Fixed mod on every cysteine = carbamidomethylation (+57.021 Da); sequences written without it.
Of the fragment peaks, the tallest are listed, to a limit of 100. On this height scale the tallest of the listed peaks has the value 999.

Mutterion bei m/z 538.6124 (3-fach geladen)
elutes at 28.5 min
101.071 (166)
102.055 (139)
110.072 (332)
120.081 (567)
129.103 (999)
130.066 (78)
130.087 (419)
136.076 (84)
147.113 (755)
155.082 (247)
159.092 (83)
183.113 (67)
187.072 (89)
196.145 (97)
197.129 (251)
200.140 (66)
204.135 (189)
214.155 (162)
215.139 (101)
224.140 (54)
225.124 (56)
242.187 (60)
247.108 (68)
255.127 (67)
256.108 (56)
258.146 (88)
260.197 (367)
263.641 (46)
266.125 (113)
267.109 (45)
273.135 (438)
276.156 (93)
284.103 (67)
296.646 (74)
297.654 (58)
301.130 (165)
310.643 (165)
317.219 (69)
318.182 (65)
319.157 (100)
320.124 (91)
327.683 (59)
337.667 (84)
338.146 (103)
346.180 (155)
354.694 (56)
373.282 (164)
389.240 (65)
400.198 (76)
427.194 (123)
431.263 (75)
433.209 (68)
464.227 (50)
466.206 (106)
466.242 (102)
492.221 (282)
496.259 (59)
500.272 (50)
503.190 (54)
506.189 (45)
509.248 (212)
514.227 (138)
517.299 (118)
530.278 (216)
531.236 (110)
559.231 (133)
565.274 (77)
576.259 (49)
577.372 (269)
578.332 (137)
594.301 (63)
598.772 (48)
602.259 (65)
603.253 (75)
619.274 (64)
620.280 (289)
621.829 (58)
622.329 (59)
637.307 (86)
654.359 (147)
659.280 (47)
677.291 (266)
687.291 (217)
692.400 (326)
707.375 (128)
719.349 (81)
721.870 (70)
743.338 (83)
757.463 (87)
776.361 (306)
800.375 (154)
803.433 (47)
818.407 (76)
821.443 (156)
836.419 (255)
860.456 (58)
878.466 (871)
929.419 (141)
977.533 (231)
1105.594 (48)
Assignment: [+43.0058]-KAEHQVGEDGFLLK, 99%
PTMs: carbamylation on the N-terminus | Molecular formula: C71H112N20O23 | Error: -3.4 ppm | Intensity explained: 54%
Assigned peaks:
101.071  immonium Q
102.055  immonium E
110.072  immonium H
120.081  immonium F
129.103  y1-H2O
130.087  y1-NH3
147.113  y1
187.072  int GE
242.187  y2-H2O
255.127  b4++
260.197  y2
266.125  int HQ
267.109  int EH
310.643  b5-NH3++
318.182  int GFL
319.157  b5++
320.124  int DGF
338.146  int AEH
373.282  y3
433.209  int DGFL
466.206  int AEHQ
492.221  b4-NH3
509.248  b4
577.372  y5
620.280  b5-NH3
621.829  y11++
622.329  y11++ isotope
637.307  b5
692.400  y6
719.349  b6-NH3
721.870  y13++
803.433  y7-H2O
821.443  y7
860.456  y8-H2O
878.466  y8
977.533  y9
1105.594  y10

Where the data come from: This one is from Homo sapiens. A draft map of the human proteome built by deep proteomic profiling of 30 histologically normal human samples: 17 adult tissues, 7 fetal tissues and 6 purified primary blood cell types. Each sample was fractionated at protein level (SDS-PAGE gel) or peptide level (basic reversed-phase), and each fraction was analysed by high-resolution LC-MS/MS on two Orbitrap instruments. Experimental condition: clinical group: histologically normal; time: adult; material: monocytes; extract: basic reversed-phase peptide fractionation; method: basic reversed-phase fractionation, LTQ Orbitrap Velos; fraction: 16. Digestion protease: trypsin. Which fragmentation method? HCD.